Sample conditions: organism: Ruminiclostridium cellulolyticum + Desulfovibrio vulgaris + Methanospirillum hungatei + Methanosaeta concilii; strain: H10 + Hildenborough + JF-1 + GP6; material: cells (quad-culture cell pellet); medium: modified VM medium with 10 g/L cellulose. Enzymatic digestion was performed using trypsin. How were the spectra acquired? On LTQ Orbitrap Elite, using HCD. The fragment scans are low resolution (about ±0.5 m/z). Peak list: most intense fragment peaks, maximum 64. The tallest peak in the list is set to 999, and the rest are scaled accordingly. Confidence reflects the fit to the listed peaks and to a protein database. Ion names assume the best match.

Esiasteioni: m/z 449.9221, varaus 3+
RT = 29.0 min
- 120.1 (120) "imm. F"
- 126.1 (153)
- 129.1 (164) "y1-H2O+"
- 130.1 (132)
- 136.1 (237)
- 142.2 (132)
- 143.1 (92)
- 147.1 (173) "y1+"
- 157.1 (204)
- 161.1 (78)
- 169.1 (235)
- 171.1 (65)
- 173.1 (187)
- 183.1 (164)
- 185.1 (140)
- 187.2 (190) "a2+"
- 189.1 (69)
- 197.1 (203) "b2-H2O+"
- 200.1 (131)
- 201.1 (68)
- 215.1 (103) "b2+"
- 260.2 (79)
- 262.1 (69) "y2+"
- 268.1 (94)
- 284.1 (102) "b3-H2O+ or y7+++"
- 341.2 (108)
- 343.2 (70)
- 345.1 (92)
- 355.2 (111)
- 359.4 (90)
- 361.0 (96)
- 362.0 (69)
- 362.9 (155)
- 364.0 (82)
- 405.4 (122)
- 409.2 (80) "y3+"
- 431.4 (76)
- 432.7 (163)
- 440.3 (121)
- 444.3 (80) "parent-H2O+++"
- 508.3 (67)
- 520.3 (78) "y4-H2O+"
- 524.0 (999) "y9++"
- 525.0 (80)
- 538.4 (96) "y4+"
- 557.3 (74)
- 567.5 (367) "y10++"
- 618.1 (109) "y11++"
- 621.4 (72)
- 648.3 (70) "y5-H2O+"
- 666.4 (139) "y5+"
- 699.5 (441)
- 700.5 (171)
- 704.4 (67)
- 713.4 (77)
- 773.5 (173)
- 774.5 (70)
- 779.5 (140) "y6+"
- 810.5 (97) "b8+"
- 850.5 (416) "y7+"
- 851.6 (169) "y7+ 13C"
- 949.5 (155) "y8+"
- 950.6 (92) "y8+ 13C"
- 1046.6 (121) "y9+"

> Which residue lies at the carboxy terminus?
K = lysine.

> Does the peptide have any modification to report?
No, none to report.

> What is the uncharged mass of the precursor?
From (m/z − 1.00728) × 3 we get 1346.744 Da.

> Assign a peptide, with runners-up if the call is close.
{"ITSPVAIKEFDK": "high"}